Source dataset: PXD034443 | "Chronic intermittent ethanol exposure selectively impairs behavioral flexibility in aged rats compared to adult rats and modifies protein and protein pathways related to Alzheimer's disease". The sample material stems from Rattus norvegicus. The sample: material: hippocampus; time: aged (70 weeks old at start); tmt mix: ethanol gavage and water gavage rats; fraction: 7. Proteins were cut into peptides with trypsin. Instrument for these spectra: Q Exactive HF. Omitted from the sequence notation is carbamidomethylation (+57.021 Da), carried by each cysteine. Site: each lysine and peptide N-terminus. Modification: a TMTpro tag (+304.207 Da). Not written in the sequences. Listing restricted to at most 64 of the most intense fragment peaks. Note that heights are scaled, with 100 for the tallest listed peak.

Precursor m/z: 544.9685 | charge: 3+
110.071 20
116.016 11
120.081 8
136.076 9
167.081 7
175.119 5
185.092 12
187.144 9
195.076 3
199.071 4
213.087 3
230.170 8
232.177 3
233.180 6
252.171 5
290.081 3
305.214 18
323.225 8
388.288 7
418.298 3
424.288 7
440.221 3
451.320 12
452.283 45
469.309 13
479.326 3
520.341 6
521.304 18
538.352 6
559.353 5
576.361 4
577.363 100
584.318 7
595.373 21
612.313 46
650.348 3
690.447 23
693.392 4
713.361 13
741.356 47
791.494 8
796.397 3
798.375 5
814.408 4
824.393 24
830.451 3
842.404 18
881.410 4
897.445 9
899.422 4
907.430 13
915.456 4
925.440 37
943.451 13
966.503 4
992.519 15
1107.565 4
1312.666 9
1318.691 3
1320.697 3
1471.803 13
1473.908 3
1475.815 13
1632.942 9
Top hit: unidentified
Precursor neutral mass: 1631.884 Da